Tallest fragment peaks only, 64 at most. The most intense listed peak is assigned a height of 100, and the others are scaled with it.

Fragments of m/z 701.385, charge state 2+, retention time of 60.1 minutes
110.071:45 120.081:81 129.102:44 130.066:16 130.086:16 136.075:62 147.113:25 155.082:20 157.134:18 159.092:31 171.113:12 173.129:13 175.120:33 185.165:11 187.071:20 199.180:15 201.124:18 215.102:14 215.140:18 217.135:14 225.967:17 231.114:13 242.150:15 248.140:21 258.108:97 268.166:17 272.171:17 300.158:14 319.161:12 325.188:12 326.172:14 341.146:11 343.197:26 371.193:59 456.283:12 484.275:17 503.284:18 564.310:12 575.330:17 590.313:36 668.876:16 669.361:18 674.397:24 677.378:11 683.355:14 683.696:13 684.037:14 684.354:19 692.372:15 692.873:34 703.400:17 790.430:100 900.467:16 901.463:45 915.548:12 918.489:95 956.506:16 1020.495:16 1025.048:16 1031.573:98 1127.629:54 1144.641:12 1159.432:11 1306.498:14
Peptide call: ADALLQSLSALGDK
Confidence in the match: confident, 99%
Modified residues: none
Chemical formula: C60H104N16O22
Monoisotopic mass: 1400.7511 Da
Explained intensity: 54%
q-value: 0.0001
Species: Scophthalmus maximus
Precursor neutral mass: 1400.755 Da
Peak assignments: 129.102 is y1-18, 130.086 is y1-17, 147.113 is y1, 171.113 is LG internal, 173.129 is SL-28 internal, 187.071 is b2, 201.124 is SL internal, 242.150 is LQ internal, 258.108 is b3, 300.158 is DAL internal, 319.161 is y3, 343.197 is y7-18^2, 371.193 is b4, 456.283 is a5, 484.275 is b5, 503.284 is y5, 590.313 is y6, 692.372 is precursor-18^2, 692.873 is precursor-17^2, 703.400 is y7, 790.430 is y8, 901.463 is y9-17, 918.489 is y9, 1031.573 is y10, 1127.629 is y11-17

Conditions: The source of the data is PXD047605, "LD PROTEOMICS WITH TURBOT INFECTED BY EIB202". Sampled organism(s): Scophthalmus maximus. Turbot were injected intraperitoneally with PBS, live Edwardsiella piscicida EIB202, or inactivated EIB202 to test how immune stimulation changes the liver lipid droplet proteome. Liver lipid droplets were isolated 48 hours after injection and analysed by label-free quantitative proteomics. Conditions of this sample: material: liver lipid droplets; time: 48 hours post-injection; treatment: PBS injection (control). Protease for the digest: trypsin. Mass spectrometer Q Exactive HF, fragmentation HCD.